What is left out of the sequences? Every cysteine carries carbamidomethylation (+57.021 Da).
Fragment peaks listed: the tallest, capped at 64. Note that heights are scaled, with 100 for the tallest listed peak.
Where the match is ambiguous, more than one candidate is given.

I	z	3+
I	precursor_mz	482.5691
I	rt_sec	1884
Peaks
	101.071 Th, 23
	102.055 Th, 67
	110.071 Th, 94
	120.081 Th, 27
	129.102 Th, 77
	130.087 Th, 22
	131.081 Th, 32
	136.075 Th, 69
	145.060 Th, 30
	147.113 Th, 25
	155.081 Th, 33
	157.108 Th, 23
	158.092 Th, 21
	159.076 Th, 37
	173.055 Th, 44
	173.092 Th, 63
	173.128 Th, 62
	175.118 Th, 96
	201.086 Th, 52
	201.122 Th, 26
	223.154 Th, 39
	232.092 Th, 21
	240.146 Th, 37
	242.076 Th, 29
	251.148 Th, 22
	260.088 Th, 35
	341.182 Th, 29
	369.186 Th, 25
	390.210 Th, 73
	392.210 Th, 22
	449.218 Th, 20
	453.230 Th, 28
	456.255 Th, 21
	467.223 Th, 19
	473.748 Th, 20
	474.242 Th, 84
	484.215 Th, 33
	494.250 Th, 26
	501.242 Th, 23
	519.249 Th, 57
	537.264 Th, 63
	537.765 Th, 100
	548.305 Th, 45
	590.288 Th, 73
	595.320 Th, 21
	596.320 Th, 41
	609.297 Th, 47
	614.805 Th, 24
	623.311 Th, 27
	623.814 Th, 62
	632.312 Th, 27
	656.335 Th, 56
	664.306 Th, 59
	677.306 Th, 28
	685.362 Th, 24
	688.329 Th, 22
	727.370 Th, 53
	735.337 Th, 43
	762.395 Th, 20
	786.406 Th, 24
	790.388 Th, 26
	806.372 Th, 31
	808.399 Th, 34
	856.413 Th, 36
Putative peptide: DGSISAETHGVTGSK [almost certain, 99%]
Modified residues: none
Chemical formula: C58H96N18O25
Precursor error: +4.2 ppm
Intensity explained: 24%
Cleavages seen: 8 of 14
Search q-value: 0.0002
Species: Amycolatopsis mediterranei
Neutral mass: 1444.685 Da
Peak identities:
immonium H	110.071
y1-18	129.102
immonium E	102.055
y11^2+	537.264
y6	548.305
b2	173.055
b3	260.088
a2	145.060
b3-18	242.076
y1	147.113
y7	685.362
y8	786.406
y1-17	130.087
y4	392.210
a3	232.092
Further peaks fit a co-eluting peptide: AELRADAEAESQR (3+), giving y1 175.118, b2 201.086, y3 390.210, y4 519.249, y5 590.288, b6 656.335, b7 727.370, b8 856.413

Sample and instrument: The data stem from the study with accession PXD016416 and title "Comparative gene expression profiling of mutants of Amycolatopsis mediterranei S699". Biological source: Amycolatopsis mediterranei S699. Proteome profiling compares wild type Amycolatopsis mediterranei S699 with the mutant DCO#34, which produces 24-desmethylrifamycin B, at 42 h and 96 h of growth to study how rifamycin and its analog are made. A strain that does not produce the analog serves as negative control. Proteins were digested with trypsin. Run on Q Exactive.